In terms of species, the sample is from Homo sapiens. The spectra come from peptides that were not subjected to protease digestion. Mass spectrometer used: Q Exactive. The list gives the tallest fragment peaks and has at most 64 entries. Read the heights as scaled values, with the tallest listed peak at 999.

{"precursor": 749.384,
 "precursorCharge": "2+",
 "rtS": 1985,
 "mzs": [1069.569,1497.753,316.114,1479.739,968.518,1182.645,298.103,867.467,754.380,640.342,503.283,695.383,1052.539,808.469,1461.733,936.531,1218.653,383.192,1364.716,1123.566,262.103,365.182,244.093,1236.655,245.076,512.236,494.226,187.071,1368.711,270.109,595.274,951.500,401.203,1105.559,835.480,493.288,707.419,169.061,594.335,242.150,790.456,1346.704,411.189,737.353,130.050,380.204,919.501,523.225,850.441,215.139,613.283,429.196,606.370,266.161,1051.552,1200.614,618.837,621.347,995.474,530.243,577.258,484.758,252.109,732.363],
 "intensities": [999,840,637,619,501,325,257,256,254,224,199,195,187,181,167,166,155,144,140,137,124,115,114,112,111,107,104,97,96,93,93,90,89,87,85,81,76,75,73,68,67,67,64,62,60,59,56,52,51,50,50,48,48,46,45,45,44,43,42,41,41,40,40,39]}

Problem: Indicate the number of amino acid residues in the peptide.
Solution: 13 residues in total.

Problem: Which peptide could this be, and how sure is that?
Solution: EGEITTLNHKLQD, 99%

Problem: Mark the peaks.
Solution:
m/z 1069.569: y9
m/z 1497.753: precursor
m/z 316.114: b3
m/z 968.518: y8
m/z 1182.645: y10
m/z 298.103: b3-H2O
m/z 867.467: y7
m/z 754.380: y6
m/z 640.342: y5
m/z 503.283: y4
m/z 1052.539: y9-NH3
m/z 1218.653: b11-H2O
m/z 1364.716: b12
m/z 1123.566: b10
m/z 262.103: y2
m/z 244.093: y2-H2O
m/z 1236.655: b11
m/z 245.076: y2-NH3
m/z 512.236: b5-H2O
m/z 187.071: b2
m/z 1368.711: y12
m/z 951.500: y8-NH3
m/z 401.203: a4
m/z 1105.559: b10-H2O
m/z 493.288: internal LNHK
m/z 169.061: b2-H2O
m/z 242.150: internal LQ
m/z 1346.704: b12-H2O
m/z 411.189: b4-H2O
m/z 737.353: y6-NH3
m/z 380.204: internal NHK
m/z 850.441: y7-NH3
m/z 215.139: internal IT
m/z 613.283: b6-H2O
m/z 429.196: b4
m/z 266.161: internal HK
m/z 1051.552: y9-H2O
m/z 618.837: b11^2
m/z 995.474: b9
m/z 530.243: b5
m/z 484.758: y8^2
m/z 252.109: internal NH